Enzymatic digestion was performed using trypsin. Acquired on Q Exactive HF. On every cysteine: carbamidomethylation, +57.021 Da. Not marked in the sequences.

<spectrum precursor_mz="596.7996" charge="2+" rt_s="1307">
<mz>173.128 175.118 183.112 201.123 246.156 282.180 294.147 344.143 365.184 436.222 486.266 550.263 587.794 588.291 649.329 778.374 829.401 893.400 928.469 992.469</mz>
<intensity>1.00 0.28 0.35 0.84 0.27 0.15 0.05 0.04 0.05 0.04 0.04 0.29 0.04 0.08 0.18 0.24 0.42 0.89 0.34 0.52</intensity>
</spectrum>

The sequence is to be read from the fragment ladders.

Precursor record: m/z 596.7996 | charge 2+ | neutral mass 1191.585 Da.

y ladder (C-terminus first), start = water + proton (19.018):
y2 294.147: +275.129 = tentatively F + Q, or K + M(+15.99), order unknown
y3 365.184: +71.037 = A
y4 436.222: +71.038 = A
y5 550.263: +114.041 = N
y6 649.329: +99.066 = V
y7 778.374: +129.045 = E
y8 893.400: +115.026 = D
y9 992.469: +99.069 = V
Remaining mass between the last y ion and MH+: 200.12 = tentatively L/I + S, or T + V, order unknown

Sequence with mass gaps: [gap 200.12]VDEVNAA[gap 275.129].

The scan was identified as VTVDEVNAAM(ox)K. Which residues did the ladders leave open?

VT weighs 200.116, for the gap of 200.12.
M(ox)K weighs 275.130, for the gap of 275.129.
The peptide's calculated mass is 1191.581 Da.

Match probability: 0.99
Marked peaks:
173.128  a_2
183.112  b_2-H2O
201.123  b_2
282.180  b_3-H2O
294.147  y_2
344.143  internal VDE
365.184  y_3
436.222  y_4
486.266  y_5-CH4SO
550.263  y_5
587.794  precursor-H2O++
649.329  y_6
778.374  y_7
829.401  y_8-CH4SO
893.400  y_8
928.469  y_9-CH4SO
992.469  y_9